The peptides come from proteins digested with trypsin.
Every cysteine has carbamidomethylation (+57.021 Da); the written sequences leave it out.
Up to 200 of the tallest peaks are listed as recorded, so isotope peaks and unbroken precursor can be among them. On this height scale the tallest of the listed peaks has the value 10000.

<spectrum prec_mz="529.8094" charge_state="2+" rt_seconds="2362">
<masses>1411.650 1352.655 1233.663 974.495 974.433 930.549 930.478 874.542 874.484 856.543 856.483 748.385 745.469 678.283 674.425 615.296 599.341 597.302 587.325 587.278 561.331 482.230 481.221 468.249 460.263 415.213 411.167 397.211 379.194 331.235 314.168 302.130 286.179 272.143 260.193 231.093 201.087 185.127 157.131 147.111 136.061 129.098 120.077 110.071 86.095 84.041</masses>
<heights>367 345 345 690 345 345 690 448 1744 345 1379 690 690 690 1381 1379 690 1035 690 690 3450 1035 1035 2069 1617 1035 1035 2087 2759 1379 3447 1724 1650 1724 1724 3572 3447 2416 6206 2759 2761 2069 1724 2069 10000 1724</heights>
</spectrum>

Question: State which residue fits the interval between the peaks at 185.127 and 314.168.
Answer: A difference of 129.041 is observed; it matches glutamate (E), residue mass 129.043.

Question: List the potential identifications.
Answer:
- AIEALTEAIK (almost certain, 99%)

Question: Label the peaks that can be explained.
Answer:
| m/z | ion |
|---|---|
| 147.111 | y1 +K |
| 260.193 | y2 +I |
| 331.235 | y3 +A |
| 460.263 | y4 +E |
| 561.331 | y5 +T |
| 674.425 | y6 +L |
| 745.469 | y7 +A |
| 874.484 | y8 +E |
| 185.127 | b2 +AI |
| 314.168 | b3 +E |
| 599.341 | b6 +ALT |
| 856.483 | y8-H2O |
| 157.131 | a2 |
| 286.179 | a3 |
| 201.087 | EA internal |
| 231.093 | TE internal |
| 302.130 | TEA internal |
| 415.213 | EALT internal |
| 84.041 | E-H2O immonium |
| 86.095 | L/I immonium |